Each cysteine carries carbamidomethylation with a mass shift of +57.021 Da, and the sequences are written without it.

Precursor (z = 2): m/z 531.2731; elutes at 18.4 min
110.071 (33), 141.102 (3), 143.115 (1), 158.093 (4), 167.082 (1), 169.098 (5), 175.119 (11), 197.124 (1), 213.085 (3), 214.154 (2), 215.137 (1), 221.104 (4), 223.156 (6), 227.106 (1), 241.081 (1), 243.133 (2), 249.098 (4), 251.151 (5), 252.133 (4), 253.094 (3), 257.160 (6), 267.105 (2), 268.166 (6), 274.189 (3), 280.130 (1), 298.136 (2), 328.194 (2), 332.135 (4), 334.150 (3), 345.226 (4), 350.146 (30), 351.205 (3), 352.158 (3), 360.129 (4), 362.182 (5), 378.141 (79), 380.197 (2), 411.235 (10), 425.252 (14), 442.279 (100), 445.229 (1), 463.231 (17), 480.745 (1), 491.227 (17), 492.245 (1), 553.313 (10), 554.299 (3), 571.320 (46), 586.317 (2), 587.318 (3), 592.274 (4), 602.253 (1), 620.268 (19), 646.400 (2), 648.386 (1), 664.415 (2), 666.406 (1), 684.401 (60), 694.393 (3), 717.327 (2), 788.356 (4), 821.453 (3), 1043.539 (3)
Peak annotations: 442.28 is y4; 378.14 is b3; 684.40 is y6; 571.32 is y5; 110.07 is imm H; 350.15 is a3; 620.27 is b5; 491.23 is b4; 463.23 is a4; 425.25 is y4-NH3; 175.12 is y1; 553.31 is y5-H2O; 411.24 is y7^2; 223.16 is int. HL-CO; 257.16 is y2-NH3; 268.17 is int. PAV; 251.15 is int. HL; 169.10 is int. PA; 158.09 is y1-NH3; 592.27 is a5; 345.23 is y3; 360.13 is b3-H2O; 788.36 is b7; 821.45 is y7; 554.30 is y5-NH3; 141.10 is int. PA-CO; 274.19 is y2; 213.09 is a2; 717.33 is b6; 328.19 is y3-NH3; 243.13 is int. LE; 241.08 is b2; 666.41 is y6-H2O; 215.14 is int. LE-CO; 602.25 is b5-H2O
Peptide: (pyro)-QEHLEPAVR
Estimated confidence: 99%
Mods: cyclisation to pyroglutamate on the N-terminus
Molecular formula: C46H72N14O15
Calculated mass: 1060.5302 Da
Precursor error: +1.4 ppm
Share of listed intensity explained: 88%
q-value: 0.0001
From protein: Prominin 2 (PROM2, G1SMB9)
Taxon: Oryctolagus cuniculus

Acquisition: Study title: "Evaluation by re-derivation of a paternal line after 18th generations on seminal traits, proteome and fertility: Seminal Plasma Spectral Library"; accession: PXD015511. Material from Oryctolagus cuniculus was analysed. The study asks whether 18 generations of selection for daily weight gain in a paternal rabbit line changed semen traits, the seminal plasma and sperm proteome, and fertility, by comparing two groups re-derived from vitrified embryos. These runs form a spectral library: a pool of seminal plasma from both groups, split into gel slices and run in data-dependent mode to support later SWATH quantification. Recorded for this sample: strain: paternal line R; material: seminal plasma; extract: 1D SDS-PAGE gel slices, in-gel trypsin digest. Proteolysis: trypsin. Analysis was carried out on TripleTOF 5600.